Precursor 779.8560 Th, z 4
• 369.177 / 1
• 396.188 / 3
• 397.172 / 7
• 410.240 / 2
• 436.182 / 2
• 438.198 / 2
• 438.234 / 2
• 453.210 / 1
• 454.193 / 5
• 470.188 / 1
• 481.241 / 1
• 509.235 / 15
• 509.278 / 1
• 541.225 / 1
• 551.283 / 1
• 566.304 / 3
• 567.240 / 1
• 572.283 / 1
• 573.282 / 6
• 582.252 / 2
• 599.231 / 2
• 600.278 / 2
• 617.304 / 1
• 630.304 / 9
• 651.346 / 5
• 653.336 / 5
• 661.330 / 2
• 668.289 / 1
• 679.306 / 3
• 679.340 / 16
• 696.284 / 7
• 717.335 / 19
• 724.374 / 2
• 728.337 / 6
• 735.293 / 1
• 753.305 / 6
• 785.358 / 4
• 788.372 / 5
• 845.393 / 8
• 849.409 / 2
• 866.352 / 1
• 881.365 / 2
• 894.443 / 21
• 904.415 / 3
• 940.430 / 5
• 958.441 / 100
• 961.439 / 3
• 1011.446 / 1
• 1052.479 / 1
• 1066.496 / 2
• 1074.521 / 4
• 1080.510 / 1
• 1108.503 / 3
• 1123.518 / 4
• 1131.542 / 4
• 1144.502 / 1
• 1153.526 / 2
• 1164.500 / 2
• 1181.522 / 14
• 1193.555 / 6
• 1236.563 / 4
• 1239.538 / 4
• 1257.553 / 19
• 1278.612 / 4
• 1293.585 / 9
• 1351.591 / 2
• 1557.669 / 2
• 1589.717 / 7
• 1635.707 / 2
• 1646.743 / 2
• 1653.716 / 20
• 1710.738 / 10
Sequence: GLP(+15.99)GPP(+15.99)GAP(+15.99)GPQGFQGPP(+15.99)GEP(+15.99)GEP(+15.99)GASGPM(+15.99)GPR
Reliability: medium, 65%
Other contenders: something unlisted, very low, 35%
Precursor neutral mass: 3115.395 Da
Peaks accounted for: 396.19 is internal P(+15.99)GPQ | 397.17 is internal PP(+15.99)GE | 410.24 is a5 | 438.20 is internal P(+15.99)GPP(+15.99)G | 438.23 is b5 | 453.21 is internal P(+15.99)GPQG | 470.19 is internal P(+15.99)GEP(+15.99)G | 509.24 is internal P(+15.99)GPP(+15.99)GA | 541.23 is internal P(+15.99)GEP(+15.99)GA | 551.28 is b6 | 566.30 is y6-CH4SO | 567.24 is internal PP(+15.99)GEP(+15.99)G | 573.28 is y5 | 599.23 is internal P(+15.99)GEP(+15.99)GE | 600.28 is internal P(+15.99)GPQGF | 630.30 is y6 | 651.35 is a8 | 653.34 is y7-CH4SO | 661.33 is b8-H2O | 679.34 is b8 | 717.34 is y7 | 724.37 is y8-CH4SO | 788.37 is y8 | 845.39 is y9 | 849.41 is b10 | 894.44 is y10-CH4SO | 940.43 is y10-H2O | 958.44 is y10 | 1074.52 is b12 | 1080.51 is y12-CH4SO | 1131.54 is b13 | 1144.50 is y12 | 1193.56 is y13-CH4SO | 1239.54 is y13-H2O | 1257.55 is y13 | 1278.61 is b14 | 1589.72 is y17-CH4SO | 1635.71 is y17-H2O | 1646.74 is y18-CH4SO | 1653.72 is y17 | 1710.74 is y18

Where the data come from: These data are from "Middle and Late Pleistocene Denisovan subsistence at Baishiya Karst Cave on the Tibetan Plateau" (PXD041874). Recorded for this sample: material: bone; setting: modern reference specimen. The proteins were cleaved with trypsin. Mass spectrometer used: Orbitrap Exploris 480.